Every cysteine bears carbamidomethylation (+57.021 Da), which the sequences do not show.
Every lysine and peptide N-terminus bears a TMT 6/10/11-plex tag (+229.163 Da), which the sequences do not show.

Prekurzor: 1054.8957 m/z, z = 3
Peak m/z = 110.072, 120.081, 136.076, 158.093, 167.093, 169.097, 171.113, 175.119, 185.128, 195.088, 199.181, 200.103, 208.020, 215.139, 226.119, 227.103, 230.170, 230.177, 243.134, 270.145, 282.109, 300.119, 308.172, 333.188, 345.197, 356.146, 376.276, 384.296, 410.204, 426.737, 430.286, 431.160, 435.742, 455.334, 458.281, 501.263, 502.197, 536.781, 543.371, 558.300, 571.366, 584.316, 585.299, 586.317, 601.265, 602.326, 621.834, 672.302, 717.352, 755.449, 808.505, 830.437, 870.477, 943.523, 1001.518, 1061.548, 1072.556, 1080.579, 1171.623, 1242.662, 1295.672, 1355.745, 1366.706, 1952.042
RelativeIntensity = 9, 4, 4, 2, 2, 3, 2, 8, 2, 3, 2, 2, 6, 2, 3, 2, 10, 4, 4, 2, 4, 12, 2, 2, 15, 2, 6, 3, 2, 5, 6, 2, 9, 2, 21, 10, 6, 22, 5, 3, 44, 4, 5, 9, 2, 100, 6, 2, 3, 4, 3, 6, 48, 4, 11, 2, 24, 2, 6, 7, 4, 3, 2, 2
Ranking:
* DLLPSDMAVALLEAQAGTGHIIDPATSAR: 99%
Theoretical neutral mass: 3161.6594 Da
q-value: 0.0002
Protein: Plectin (PLEC, Q15149)
Protein positions: 3184-3212
Order not fixed by the main ion series: P4-S5, L12-Q15, G17-G19, P24-T26, S27-A28
Peaks accounted for: imm H = 110.072, y1-NH3 = 158.093, int GH-CO = 167.093, int PA = 169.097, int AV = 171.113, y1 = 175.119, int AL = 185.128, int GH = 195.088, int AQ = 200.103, int LE-CO = 215.139, cleaved tag = 230.170, int LE = 243.134, int PAT = 270.145, int PSD-H2O = 282.109, int PSD = 300.119, int GHI = 308.172, y3 = 333.188, b1 = 345.197, a2 = 430.286, int PSDM = 431.160, b2 = 458.281, int PSDMA = 502.197, a3 = 543.371, b3 = 571.366, y6-H2O = 584.316, y6-NH3 = 585.299, int PSDMAV = 601.265, y6 = 602.326, y7 = 717.352, b5 = 755.449, y8 = 830.437, b6 = 870.477, y9 = 943.523, b7 = 1001.518, b8 = 1072.556, y10 = 1080.579, b9 = 1171.623, b10 = 1242.662, y13 = 1295.672, b11 = 1355.745, y14 = 1366.706

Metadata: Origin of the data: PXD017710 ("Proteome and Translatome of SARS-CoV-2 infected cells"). Organism(s): Homo sapiens. Recorded for this sample: run type: fraction series; material: cells; fraction: 5. The protease used was trypsin. Instrument: Q Exactive HF; fragmentation: HCD.